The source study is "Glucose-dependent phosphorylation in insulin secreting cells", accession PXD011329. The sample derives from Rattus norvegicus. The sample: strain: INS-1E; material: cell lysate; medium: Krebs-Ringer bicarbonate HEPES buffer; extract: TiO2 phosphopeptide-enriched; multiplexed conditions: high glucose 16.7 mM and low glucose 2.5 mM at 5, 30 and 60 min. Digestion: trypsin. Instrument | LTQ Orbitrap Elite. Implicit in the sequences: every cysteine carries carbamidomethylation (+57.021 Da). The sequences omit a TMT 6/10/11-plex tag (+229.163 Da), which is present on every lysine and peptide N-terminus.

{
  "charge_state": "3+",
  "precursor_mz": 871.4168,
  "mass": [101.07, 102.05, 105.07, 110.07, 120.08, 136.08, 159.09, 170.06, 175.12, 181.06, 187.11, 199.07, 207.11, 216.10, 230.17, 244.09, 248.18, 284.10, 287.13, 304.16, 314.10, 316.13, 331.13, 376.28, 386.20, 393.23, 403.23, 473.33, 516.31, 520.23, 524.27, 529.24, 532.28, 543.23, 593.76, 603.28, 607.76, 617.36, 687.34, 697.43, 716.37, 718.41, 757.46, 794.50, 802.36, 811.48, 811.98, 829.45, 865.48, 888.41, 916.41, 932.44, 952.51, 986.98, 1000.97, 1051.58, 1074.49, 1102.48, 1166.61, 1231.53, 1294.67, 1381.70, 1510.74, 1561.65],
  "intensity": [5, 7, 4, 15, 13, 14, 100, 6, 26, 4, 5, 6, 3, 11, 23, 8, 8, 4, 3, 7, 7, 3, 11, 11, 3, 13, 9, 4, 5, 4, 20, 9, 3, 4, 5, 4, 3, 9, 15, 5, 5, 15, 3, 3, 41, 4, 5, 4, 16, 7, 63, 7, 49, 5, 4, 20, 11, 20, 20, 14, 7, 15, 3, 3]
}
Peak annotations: 159.09 W immonium, 916.41 b5, 952.51 y8, 802.36 b4, 175.12 y1, 230.17 intact tag, 524.27 b2, 1051.58 y9, 1166.61 y10, 1102.48 b6, 865.48 y7, 718.41 y6, 1381.70 y12, 687.34 b3, 136.08 Y immonium, 1231.53 b7, 120.08 F immonium, 393.23 b1, 331.13 internal SQD, 1074.49 a6, 216.10 internal SQ, 403.23 y3, 617.36 y5, 244.09 internal QD, 102.05 E immonium, 304.16 y2, 1294.67 y11, 888.41 a5, 101.07 Q immonium, 516.31 y4, 187.11 internal VS, 287.13 y2-NH3, 1510.74 y13, 316.13 internal WE, 1561.65 b10, 386.20 y3-NH3
Interpretation: YMYDNWESQDVSFTTLVER (0.99)
Backbone bonds with an ion: 18 of 18
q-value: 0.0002
Organism: Rattus norvegicus
Order taken from the database: none